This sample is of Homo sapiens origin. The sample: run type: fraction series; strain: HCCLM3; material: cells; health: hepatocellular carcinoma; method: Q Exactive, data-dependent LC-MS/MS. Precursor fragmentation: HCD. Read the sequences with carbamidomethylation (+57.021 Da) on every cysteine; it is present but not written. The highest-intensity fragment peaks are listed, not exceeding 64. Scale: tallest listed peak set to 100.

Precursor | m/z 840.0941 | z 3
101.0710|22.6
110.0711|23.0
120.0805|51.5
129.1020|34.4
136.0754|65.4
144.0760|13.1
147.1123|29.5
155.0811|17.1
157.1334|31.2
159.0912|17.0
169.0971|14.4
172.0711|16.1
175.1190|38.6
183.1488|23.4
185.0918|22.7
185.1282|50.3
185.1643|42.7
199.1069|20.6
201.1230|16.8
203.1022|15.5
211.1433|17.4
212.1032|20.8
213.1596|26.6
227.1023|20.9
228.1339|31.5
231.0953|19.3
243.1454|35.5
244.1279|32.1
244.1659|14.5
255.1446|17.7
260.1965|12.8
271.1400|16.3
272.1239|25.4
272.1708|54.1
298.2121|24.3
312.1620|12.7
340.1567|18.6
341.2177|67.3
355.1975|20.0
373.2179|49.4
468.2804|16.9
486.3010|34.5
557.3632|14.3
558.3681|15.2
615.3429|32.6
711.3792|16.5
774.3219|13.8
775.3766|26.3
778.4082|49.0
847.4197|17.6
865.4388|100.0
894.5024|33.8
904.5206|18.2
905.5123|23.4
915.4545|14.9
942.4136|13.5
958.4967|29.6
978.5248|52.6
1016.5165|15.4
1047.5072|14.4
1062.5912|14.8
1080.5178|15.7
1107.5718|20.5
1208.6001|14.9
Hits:
- ALLSTPNGAPEGTTTEISYEITPR (very high, 99%)
Mods: none | Molecular formula: C109H176N28O40 | Monoisotopic mass: 2517.2599 Da | Precursor error: +0.2 ppm | Matched intensity: 37% | Protein match: Bromodomain adjacent to zinc finger domain protein 2A (BAZ2A, Q9UIF9) | Order not fixed by the main ion series: A1-L2, S4-A9, P10-T14, E20-I21
Labelled peaks:
101.0710|22.6 [?]
110.0711|23.0 [?]
120.0805|51.5 [?]
129.1020|34.4 [?]
136.0754|65.4 [imm Y]
144.0760|13.1 [?]
147.1123|29.5 [?]
155.0811|17.1 [?]
157.1334|31.2 [a2]
159.0912|17.0 [?]
169.0971|14.4 [?]
172.0711|16.1 [?]
175.1190|38.6 [y1]
183.1488|23.4 [?]
185.0918|22.7 [?]
185.1282|50.3 [b2]
185.1643|42.7 [?]
199.1069|20.6 [?]
201.1230|16.8 [?]
203.1022|15.5 [?]
211.1433|17.4 [?]
212.1032|20.8 [?]
213.1596|26.6 [?]
227.1023|20.9 [?]
228.1339|31.5 [?]
231.0953|19.3 [?]
243.1454|35.5 [?]
244.1279|32.1 [?]
244.1659|14.5 [?]
255.1446|17.7 [y2-NH3]
260.1965|12.8 [?]
271.1400|16.3 [?]
272.1239|25.4 [?]
272.1708|54.1 [y2]
298.2121|24.3 [b3]
312.1620|12.7 [?]
340.1567|18.6 [?]
341.2177|67.3 [?]
355.1975|20.0 [?]
373.2179|49.4 [y3]
468.2804|16.9 [b5-H2O]
486.3010|34.5 [?]
557.3632|14.3 [?]
558.3681|15.2 [?]
615.3429|32.6 [y5]
711.3792|16.5 [?]
774.3219|13.8 [?]
775.3766|26.3 [?]
778.4082|49.0 [y6]
847.4197|17.6 [y15++]
865.4388|100.0 [y7]
894.5024|33.8 [?]
904.5206|18.2 [?]
905.5123|23.4 [?]
915.4545|14.9 [?]
942.4136|13.5 [?]
958.4967|29.6 [?]
978.5248|52.6 [y8]
1016.5165|15.4 [?]
1047.5072|14.4 [?]
1062.5912|14.8 [?]
1080.5178|15.7 [?]
1107.5718|20.5 [y9]
1208.6001|14.9 [y10]